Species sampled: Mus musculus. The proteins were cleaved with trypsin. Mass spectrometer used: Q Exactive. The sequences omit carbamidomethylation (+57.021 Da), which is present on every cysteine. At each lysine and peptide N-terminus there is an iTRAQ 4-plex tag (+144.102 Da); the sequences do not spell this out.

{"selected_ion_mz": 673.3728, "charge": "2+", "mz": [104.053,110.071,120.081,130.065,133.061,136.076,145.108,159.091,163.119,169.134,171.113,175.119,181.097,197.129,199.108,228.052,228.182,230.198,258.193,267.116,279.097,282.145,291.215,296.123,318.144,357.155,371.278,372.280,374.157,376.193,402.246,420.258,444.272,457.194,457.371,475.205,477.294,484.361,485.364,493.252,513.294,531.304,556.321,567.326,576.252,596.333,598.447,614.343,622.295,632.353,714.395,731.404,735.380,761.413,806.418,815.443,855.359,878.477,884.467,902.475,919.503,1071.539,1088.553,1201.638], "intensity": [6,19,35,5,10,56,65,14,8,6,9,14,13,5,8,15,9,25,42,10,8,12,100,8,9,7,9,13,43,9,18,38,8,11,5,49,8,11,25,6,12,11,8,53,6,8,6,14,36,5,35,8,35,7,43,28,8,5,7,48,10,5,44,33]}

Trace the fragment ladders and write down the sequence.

Since the precursor at m/z 673.3728 has charge 2+, its neutral mass is 1344.731 Da.

y series, read from the C-terminus, starting from water plus a proton (19.018):
y1 291.215: +272.197 = K(+144.10)
y2 420.258: +129.043 = E
y3 567.326: +147.068 = F
y4 714.395: +147.069 = F
y5 815.443: +101.048 = T
y6 902.475: +87.032 = S
y7 1088.553: +186.078 = W
Gap between the last y ion and the whole peptide (MH+): 257.19 = L/I with the terminal +144.10

b ladder from the N-terminus, baseline proton = 1.007:
b1 258.193: +257.186 = L/I with the terminal +144.10
b2 444.272: +186.079 = W
b3 531.304: +87.032 = S
b4 632.353: +101.049 = T

The match is LWSTFFEK (calculated mass 1344.732 Da). Telling L from I takes more than these masses.

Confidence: high
Annotated peaks: 291.215 [y1], 420.258 [y2], 567.326 [y3], 714.395 [y4], 815.443 [y5], 902.475 [y6], 1088.553 [y7], 258.193 [b1], 444.272 [b2], 531.304 [b3], 632.353 [b4], 402.246 [y2-18], 884.467 [y6-18], 513.294 [b3-18], 614.343 [b4-18], 761.413 [b5-18], 230.198 [a1], 120.081 [F immonium], 159.091 [W immonium], 145.108 [tag ion]